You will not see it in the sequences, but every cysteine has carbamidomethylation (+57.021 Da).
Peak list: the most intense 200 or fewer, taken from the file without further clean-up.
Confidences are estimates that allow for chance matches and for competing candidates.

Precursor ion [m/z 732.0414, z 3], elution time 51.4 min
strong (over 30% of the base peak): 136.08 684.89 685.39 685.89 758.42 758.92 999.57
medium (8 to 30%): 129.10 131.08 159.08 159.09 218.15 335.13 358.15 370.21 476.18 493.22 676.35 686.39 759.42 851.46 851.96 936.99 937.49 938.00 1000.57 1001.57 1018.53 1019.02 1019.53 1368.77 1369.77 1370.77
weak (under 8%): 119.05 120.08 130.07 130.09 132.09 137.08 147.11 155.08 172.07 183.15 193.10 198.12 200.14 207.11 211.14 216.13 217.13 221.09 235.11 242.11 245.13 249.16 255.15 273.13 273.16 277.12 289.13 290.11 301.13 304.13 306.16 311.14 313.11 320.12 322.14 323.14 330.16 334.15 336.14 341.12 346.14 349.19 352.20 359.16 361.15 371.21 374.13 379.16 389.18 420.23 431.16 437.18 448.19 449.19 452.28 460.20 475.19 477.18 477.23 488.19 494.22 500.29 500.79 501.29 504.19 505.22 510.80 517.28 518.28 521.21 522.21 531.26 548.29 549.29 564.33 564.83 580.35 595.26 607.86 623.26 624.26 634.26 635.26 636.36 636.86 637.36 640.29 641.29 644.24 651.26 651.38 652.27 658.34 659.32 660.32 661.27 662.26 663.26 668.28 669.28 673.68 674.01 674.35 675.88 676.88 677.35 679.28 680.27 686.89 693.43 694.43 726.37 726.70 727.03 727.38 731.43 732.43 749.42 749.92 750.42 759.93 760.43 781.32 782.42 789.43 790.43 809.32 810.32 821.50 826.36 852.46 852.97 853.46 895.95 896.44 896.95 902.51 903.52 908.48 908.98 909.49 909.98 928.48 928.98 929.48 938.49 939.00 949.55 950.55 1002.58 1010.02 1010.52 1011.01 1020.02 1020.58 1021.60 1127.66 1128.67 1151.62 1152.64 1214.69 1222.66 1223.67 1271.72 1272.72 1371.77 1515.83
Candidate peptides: {"SAYGNWFPGSKPLIQQAMAK": "very high"}
Modifications: none | Chemical formula: C101H152N26O27S | Monoisotopic mass: 2193.1041 Da | Precursor mass error: -0.8 ppm | Explained intensity: 85% | Cleavages seen: 18 of 19 | Taxon: Homo sapiens | Measured neutral mass: 2193.102 Da
Peaks accounted for: 684.89 y13++, 685.39 y13++ isotope, 136.08 imm. Y, 999.57 y9, 758.42 y14++, 758.92 y14++ isotope, 685.89 y13++ 2nd isotope, 937.49 y17++ isotope, 131.08 a2, 1000.57 y9 isotope, 370.21 internal IQQ, 936.99 y17++, 1368.77 y13, 759.42 y14++ 2nd isotope, 1369.77 y13 isotope, 938.00 y17++ 2nd isotope, 129.10 y1-H2O, 1019.02 y18++ isotope, 358.15 internal GNW, 335.13 internal YGN, 159.08 b2, 686.39 y13++ 3rd isotope, 159.09 imm. W, 1018.53 y18++, 476.18 b5-NH3, 676.35 y6, 1001.57 y9 2nd isotope, 851.96 y15++ isotope, 1019.53 y18++ 2nd isotope, 851.46 y15++, 1370.77 y13 2nd isotope, 218.15 y2, 242.11 internal PGS, 662.26 b6-NH3, 908.98 y16++ isotope, 789.43 y7, 908.48 y16++, 759.93 y14++ 3rd isotope, 216.13 internal SK, 137.08 imm. Y isotope, 301.13 internal NW, 349.19 y3, 852.46 y15++ 2nd isotope, 938.49 y17++ 3rd isotope, 500.29 y9++, 221.09 internal YG, 322.14 b3, 1020.02 y18++ 3rd isotope, 147.11 y1, 749.92 y14-H2O++ isotope, 420.23 y4, 306.16 internal WF-CO, 548.29 y5, 809.32 b7-NH3, 677.35 y6 isotope, 909.49 y16++ 2nd isotope, 521.21 internal YGNW, 371.21 internal IQQ isotope, 636.36 y12++, 580.35 internal PLIQQ, 1271.72 y12, 500.79 y9++ isotope, 679.28 b6, 198.12 internal SK-H2O, 749.42 y14-H2O++, 659.32 y6-NH3, 120.08 imm. F, 636.86 y12++ isotope, 790.43 y7 isotope, 211.14 internal PL, 726.70 prec-NH3+++ isotope, 505.22 internal GNWF, 564.33 y10++, 928.48 y17-NH3++, 389.18 internal FPGS, 379.16 b4, 1002.58 y9 3rd isotope, 1371.77 y13 3rd isotope, 207.11 internal AY-CO, 675.88 y13-H2O++, 663.26 b6-NH3 isotope, 1127.66 y10, 304.13 b3-H2O, 359.16 internal GNW isotope, 155.08 internal PG, 183.15 internal PL-CO, 477.18 b5-NH3 isotope, 1272.72 y12 isotope, 852.97 y15++ 3rd isotope, 902.51 y8, 130.09 y1-NH3, 928.98 y17-NH3++ isotope, 564.83 y10++ isotope, 651.38 internal PLIQQA, 336.14 internal YGN isotope, 334.15 internal WF, 1010.52 y18-NH3++ isotope, 361.15 b4-H2O, 661.27 b6-H2O, 217.13 internal FP-CO, 726.37 prec-NH3+++, 750.42 y14-H2O++ 2nd isotope, 1214.69 y11, 475.19 b5-H2O, 903.52 y8 isotope, 1010.02 y18-NH3++, 531.26 y5-NH3, 929.48 y17-NH3++ 2nd isotope, 1128.67 y10 isotope, 501.29 y9++ 2nd isotope, 826.36 b7, 727.03 prec-NH3+++ 2nd isotope, 200.14 y2-H2O, 193.10 internal YG-CO, 245.13 internal FP, 660.32 y6-NH3 isotope, 323.14 b3 isotope, 549.29 y5 isotope, 637.36 y12++ 2nd isotope, 1515.83 y14, 607.86 y11++, 235.11 internal AY, 132.09 a2 isotope, 172.07 internal GN

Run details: organism=Homo sapiens. Fragmentation type: HCD.